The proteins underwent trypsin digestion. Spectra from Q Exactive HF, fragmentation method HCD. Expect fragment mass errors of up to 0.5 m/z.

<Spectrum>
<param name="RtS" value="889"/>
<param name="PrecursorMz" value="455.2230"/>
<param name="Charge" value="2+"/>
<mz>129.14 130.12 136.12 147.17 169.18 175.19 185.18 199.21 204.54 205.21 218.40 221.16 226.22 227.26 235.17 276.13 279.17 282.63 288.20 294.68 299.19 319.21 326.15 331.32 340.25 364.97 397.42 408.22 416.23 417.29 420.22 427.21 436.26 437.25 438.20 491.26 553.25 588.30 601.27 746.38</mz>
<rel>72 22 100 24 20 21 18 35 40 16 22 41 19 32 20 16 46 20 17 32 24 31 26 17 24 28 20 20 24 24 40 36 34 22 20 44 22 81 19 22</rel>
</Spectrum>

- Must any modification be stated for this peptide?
  Nope.

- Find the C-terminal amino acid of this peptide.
  Residue: arginine (R).

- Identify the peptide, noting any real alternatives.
  YGTPATSGR
Certainty: 99%
Close rivals: none in contention

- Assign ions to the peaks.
  y6 at 588.30, y5 at 491.26, b2 at 221.16, y4 at 420.22, y6++ at 294.68, y3 at 319.21, y8 at 746.38, y1 at 175.19

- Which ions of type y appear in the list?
  y1, y3, y4, y5, y6 and y8.

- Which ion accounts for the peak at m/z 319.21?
  m/z 319.21 is y3: the last 3 residues (SGR), charge 1+.

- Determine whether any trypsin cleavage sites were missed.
  No missed cleavages.